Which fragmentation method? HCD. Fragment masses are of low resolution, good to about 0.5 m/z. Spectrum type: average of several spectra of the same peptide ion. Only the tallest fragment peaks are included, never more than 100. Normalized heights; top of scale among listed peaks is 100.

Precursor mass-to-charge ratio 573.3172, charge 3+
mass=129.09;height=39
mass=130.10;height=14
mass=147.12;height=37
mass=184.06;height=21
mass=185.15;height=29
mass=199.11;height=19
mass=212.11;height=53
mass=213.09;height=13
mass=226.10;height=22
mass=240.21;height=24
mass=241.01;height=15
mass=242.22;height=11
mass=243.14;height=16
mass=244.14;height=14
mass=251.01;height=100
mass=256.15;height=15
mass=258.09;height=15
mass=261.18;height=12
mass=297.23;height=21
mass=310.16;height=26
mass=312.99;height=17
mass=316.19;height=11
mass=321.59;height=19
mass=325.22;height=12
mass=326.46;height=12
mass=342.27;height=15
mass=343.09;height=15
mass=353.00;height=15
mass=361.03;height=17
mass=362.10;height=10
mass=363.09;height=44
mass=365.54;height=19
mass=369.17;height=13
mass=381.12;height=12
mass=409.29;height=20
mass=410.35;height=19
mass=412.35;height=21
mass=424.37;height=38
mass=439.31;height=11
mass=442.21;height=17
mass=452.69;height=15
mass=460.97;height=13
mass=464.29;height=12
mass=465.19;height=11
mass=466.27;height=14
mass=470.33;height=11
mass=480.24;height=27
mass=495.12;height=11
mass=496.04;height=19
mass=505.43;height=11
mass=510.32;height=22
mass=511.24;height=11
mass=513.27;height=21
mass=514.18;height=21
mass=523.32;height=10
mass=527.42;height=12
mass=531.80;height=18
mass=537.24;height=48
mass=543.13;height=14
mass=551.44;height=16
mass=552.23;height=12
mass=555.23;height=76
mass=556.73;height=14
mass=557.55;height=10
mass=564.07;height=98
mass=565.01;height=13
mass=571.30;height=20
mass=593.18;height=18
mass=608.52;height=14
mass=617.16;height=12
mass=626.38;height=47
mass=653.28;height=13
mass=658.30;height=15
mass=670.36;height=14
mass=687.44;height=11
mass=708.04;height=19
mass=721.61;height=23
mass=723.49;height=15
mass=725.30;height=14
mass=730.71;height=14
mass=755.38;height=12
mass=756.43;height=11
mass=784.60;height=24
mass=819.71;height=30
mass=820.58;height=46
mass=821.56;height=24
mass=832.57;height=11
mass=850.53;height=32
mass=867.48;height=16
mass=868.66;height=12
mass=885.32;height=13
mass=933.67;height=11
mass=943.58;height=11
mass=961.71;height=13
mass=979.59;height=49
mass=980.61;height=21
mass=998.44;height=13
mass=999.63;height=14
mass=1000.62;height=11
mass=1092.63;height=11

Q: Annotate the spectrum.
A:
147.12: y1
310.16: y2
409.29: y3
480.24: y4
850.53: y7
979.59: y8
1092.63: y9
258.09: b2
442.21: b4
513.27: b5
626.38: b6
129.09: y1-H2O
980.61: y8+i

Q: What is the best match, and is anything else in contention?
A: EQLAAIIEEQLAVYK
Assignment confidence: 0.99

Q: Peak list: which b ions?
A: b2, b4, b5 and b6.

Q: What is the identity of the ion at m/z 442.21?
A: m/z 442.21 is due to b4, that is, the first 4 residues (EQLA), charge 1+.

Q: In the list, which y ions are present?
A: y1, y2, y3, y4, y7, y8 and y9.